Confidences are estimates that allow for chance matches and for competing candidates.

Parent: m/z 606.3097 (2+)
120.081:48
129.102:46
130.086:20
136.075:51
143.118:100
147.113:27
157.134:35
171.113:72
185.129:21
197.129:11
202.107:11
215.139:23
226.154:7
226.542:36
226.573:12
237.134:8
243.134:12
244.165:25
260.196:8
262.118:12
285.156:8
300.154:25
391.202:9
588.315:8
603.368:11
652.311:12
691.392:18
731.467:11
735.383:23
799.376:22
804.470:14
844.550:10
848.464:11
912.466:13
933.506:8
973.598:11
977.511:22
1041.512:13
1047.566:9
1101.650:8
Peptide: AVEIFNFM[Oxidation]PK
How sure: secure, 99%
Mods: oxidation on M8; Calculated monoisotopic mass: 1210.6056 Da; Precursor error: -0.6 ppm; Intensity explained: 65%; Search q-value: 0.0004; Organism: Fervidobacterium pennivorans; Measured neutral mass: 1210.605 Da
Fragment annotation:
- 120.08: imm(F)
- 129.10: y1-H2O+
- 130.09: y1-NH3+
- 143.12: a2+
- 147.11: y1+
- 171.11: b2+
- 215.14: int EI-CO
- 226.15: y2-H2O+
- 243.13: int EI
- 244.17: y2+
- 262.12: int FN
- 300.15: b3+
- 391.20: y3+
- 588.32: y5-CH4SO+
- 652.31: y5+
- 735.38: y6-CH4SO+
- 799.38: y6+
- 848.46: y7-CH4SO+
- 912.47: y7+
- 977.51: y8-CH4SO+
- 1041.51: y8+

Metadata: organism=Fervidobacterium pennivorans DSM 9078. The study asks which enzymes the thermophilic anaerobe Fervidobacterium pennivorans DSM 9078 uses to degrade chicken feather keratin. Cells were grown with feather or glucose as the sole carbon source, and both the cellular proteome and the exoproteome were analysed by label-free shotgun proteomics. Experimental condition: strain: DSM 9078; genome: CP003260. Enzyme: trypsin. Instrument for these spectra: Orbitrap Exploris 480.